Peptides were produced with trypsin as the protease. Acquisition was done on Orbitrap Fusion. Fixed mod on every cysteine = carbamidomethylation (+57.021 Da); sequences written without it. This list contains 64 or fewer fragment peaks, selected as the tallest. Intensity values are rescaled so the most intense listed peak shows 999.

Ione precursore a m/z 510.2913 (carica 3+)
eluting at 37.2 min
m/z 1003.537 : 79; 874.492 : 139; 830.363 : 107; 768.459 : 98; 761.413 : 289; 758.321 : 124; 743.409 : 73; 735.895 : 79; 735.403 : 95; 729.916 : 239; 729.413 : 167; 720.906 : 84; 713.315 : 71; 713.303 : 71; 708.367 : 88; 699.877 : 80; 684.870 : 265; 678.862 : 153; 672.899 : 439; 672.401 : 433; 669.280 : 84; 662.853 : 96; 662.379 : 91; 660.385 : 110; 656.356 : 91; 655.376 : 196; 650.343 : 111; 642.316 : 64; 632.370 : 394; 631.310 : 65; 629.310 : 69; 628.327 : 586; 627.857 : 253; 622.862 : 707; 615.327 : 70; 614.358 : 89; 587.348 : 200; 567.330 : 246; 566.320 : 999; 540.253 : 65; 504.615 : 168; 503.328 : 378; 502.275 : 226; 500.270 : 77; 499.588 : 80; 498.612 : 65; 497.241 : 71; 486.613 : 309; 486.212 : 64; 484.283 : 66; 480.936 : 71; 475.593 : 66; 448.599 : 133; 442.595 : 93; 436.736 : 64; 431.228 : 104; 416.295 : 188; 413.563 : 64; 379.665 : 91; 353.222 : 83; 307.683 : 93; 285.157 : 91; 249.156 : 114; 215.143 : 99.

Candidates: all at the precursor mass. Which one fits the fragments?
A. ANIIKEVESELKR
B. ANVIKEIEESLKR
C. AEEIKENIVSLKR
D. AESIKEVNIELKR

Choose B, ANVIKEIEESLKR. Totals of matched b and y ions: 6 for A, 14 for B, 3 for C and 2 for D.

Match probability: 99%
Interpreted peaks:
- y3, 416.295
- y4, 503.328
- y5, 632.370
- y6, 761.413
- y7, 874.492
- y8, 1003.537
- y8 2+, 502.275
- y9 2+, 566.320
- y10 2+, 622.862
- y11 2+, 672.401
- y11 3+, 448.599
- y12 2+, 729.413
- y12 3+, 486.613
- b3, 285.157
- b6, 655.376
- b7, 768.459
- y5-H2O, 614.358
- y5-H2O 2+, 307.683
- y6-H2O, 743.409
- y12-NH3 2+, 720.906
- precursor-NH3 3+, 504.615
- internal-KEIE, 500.270
- y11 2+ iso1, 672.899
- y12 2+ iso1, 729.916